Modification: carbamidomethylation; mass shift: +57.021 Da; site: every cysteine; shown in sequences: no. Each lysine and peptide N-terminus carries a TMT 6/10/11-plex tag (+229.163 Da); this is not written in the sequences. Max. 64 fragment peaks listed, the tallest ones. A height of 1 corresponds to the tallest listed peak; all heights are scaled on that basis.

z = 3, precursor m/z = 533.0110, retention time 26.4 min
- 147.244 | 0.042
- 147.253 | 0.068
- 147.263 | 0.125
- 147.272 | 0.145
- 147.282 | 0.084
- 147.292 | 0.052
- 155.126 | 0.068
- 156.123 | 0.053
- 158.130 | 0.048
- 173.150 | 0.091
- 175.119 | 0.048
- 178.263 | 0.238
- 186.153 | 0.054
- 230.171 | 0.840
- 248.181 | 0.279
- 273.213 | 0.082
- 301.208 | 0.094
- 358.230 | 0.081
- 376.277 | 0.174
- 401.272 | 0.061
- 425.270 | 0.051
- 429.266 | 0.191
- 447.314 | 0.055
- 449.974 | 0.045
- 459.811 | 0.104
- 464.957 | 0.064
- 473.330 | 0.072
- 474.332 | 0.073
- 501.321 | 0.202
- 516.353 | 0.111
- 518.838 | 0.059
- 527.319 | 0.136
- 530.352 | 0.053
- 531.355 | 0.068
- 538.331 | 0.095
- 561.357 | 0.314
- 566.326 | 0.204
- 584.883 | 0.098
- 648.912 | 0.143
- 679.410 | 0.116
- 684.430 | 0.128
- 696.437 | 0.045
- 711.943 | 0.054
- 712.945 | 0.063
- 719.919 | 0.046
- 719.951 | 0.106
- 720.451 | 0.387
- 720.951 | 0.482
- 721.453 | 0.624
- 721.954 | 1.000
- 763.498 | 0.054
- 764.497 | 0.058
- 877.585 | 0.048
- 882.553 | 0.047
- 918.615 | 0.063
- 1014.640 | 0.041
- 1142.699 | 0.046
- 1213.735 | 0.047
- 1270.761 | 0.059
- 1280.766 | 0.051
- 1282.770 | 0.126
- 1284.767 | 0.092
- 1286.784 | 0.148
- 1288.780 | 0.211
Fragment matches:
y1 +K 376.277
y2 +A 447.314
y4 +GG 561.357
y5 +K 918.615
y5++ 459.811
y6++ +L 516.353
y7++ +H 584.883
y9++ +GA 648.912
b1 +A 301.208
b2 +G 358.230
b3 +A 429.266
b4 +H 566.326
b5 +L 679.410
b6++ +K 518.838
a1 273.213
a3 401.272
a4 538.331
intact tag 230.171
Call: AGAHLKGGAK
ID confidence: confident, 99%
Could also be: none found
PTMs: only the fixed ones
Chemical formula: C63[13C]12H128N17[15N]3O17
Calculated monoisotopic mass: 1596.0080 Da
Mass error: +2.0 ppm
Share of listed intensity explained: 32%
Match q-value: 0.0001
Observed mass: 1596.011 Da
Order not shown by the fragments: none

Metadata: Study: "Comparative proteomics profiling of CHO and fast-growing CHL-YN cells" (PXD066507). Material from Cricetulus griseus was analysed. Recorded for this sample: tmt channels: CHO-K1-IgG cells, CHL-YN-IgG cells, lung tissue (triplicates); fraction: 24. The peptides come from proteins digested with trypsin. Instrument: Orbitrap Fusion Lumos (fragmentation by HCD).